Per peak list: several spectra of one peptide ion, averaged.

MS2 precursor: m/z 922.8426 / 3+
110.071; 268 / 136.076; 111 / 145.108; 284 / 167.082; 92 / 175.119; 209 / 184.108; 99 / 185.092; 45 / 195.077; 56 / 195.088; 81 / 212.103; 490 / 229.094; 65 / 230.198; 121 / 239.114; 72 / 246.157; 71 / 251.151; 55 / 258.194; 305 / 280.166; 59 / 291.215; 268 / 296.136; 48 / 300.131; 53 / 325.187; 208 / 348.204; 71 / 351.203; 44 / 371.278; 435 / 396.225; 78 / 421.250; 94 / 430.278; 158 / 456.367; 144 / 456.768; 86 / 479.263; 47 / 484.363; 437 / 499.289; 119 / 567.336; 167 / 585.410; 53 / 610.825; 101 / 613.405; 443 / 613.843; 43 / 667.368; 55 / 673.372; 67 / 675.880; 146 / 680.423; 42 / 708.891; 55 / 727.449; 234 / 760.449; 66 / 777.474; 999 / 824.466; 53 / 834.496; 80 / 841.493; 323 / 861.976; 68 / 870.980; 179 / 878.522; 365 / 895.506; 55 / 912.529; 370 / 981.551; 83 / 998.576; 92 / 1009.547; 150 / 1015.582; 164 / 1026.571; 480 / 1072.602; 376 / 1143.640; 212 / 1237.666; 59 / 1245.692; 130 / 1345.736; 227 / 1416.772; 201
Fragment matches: {"110.07": "immonium H", "145.11": "intact tag", "175.12": "y1", "184.11": "internal NP-CO", "195.09": "internal GH", "212.10": "internal NP", "229.09": "internal NN", "230.20": "a1", "239.11": "internal HT", "246.16": "y2", "251.15": "internal LH", "258.19": "b1", "296.14": "internal GHT", "300.13": "internal NNA", "325.19": "internal PNL", "348.20": "internal PLH", "371.28": "b2", "396.23": "internal PNLA", "430.28": "y4", "456.37": "a3", "484.36": "b3", "499.29": "y9-H2O²⁺", "567.34": "y5", "585.41": "a4", "613.41": "b4", "613.84": "y12-H2O²⁺", "673.37": "y13²⁺", "680.42": "y6", "708.89": "y14²⁺", "727.45": "b5", "760.45": "y7-NH3", "777.47": "y7", "824.47": "b6-NH3", "841.49": "b6", "861.98": "y17-H2O²⁺", "870.98": "y17²⁺", "878.52": "y8", "895.51": "b7-NH3", "912.53": "b7", "998.58": "a8", "1009.55": "b8-NH3", "1015.58": "y9", "1026.57": "b8", "1072.60": "y10", "1143.64": "y11", "1237.67": "b10", "1345.74": "y13", "1416.77": "y14"}
Peptide: (+144.10)-LLLENNANPNLATTAGHTPLHIAAR
ID confidence: very strong
Modifications: an iTRAQ 4-plex tag on the N-terminus
Elemental formula: C118[13C]3H200N37[15N]O36
Theoretical neutral mass: 2765.5058 Da
Intensity explained: 86%
Bonds covered: 21 of 24

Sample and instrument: The sample was obtained from Plasmodium falciparum. For these spectra the fragmentation method was HCD.